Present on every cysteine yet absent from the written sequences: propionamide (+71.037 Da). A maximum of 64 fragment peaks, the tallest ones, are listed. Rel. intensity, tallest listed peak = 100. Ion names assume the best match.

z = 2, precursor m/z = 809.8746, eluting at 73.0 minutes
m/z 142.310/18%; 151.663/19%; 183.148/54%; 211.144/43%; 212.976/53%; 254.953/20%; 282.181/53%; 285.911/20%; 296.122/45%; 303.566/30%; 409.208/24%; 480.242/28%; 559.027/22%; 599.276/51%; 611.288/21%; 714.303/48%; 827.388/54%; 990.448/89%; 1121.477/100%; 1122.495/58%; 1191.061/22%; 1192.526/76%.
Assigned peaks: y5 at 599.276, y6 +D at 714.303, y7 +I at 827.388, y8 +Y at 990.448, y10 +AM at 1192.526, b3-H2O at 296.122, b4-H2O at 409.208, b5-H2O at 480.242, b6-H2O at 611.288, int(PL-CO) at 183.148, int(PL) at 211.144, int(PLA) at 282.181
Rank 1: ESPLAMYIDSYSSR (90%)
PTMs: none; Formula: C70H107N17O25S; Intensity explained: 62%; Backbone bonds with an ion: 5 of 13; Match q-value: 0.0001; Protein match: NADH dehydrogenase [ubiquinone] 1 alpha subcomplex assembly factor 3 (NDUFAF3, Q2HJI2); Taxon: Bos taurus; Neutral mass: 1617.735 Da; Order taken from the database: E1-L4, A5-M6, S10-R14

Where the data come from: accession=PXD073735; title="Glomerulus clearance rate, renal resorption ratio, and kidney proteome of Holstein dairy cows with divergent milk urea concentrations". The biological material was derived from Bos taurus. Experimental condition: strain: German Holstein; material: kidney cortex and medulla; medium: total mixed ration, 15% crude protein. Protein cleavage by trypsin. MS/MS acquired on Q Exactive HF.